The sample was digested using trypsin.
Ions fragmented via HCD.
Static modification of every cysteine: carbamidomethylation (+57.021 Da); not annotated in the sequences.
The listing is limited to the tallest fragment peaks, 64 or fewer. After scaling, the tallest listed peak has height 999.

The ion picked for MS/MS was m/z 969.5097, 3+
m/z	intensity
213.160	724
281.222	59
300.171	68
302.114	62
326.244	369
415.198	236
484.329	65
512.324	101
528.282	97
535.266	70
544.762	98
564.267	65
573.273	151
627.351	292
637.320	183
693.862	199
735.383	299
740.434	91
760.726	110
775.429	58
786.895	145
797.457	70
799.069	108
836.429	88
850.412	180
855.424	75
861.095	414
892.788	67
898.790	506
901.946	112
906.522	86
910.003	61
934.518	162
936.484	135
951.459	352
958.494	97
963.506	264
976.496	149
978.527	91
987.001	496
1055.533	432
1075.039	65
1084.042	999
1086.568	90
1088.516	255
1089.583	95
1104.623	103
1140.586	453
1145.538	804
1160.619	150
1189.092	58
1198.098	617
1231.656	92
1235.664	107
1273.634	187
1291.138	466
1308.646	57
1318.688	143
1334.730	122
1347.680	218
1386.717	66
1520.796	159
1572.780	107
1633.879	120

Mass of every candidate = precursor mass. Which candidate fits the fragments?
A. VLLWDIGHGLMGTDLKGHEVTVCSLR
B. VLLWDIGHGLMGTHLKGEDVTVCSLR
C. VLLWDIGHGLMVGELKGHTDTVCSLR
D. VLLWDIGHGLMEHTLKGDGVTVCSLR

VLLWDIGHGLMVGELKGHTDTVCSLR, listed as C. Counting the matched b and y ions gives 23 for A, 22 for B, 39 for C and 22 for D.

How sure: secure
Matched peaks:
mz,ion
213.160,b2
300.171,int(LW)
302.114,int(WD)
326.244,b3
415.198,int(LWD)
484.329,a4
512.324,b4
528.282,int(LLWD)
535.266,y4
544.762,y9^2
564.267,y10-H2O^2
573.273,y10^2
627.351,b5
637.320,y11^2
693.862,y12^2
735.383,y6
740.434,b6
786.895,y14^2
797.457,b7
836.429,y15^2
850.412,y7
861.095,y23^3
898.790,y24^3
901.946,y16^2
906.522,a8
910.003,b17^2
934.518,b8
936.484,y25^3
951.459,y8
958.494,y17^2
963.506,precursor-H2O^3
978.527,b18^2
987.001,y18^2
1055.533,y19^2
1075.039,y20-H2O^2
1084.042,y20^2
1086.568,b20^2
1088.516,y9
1104.623,b10
1140.586,y21^2
1145.538,y10
1189.092,y22-H2O^2
1198.098,y22^2
1235.664,b11
1273.634,y11
1291.138,y23^2
1334.730,b12
1347.680,y24^2
1386.717,y12
1520.796,b14
1572.780,y14
1633.879,b15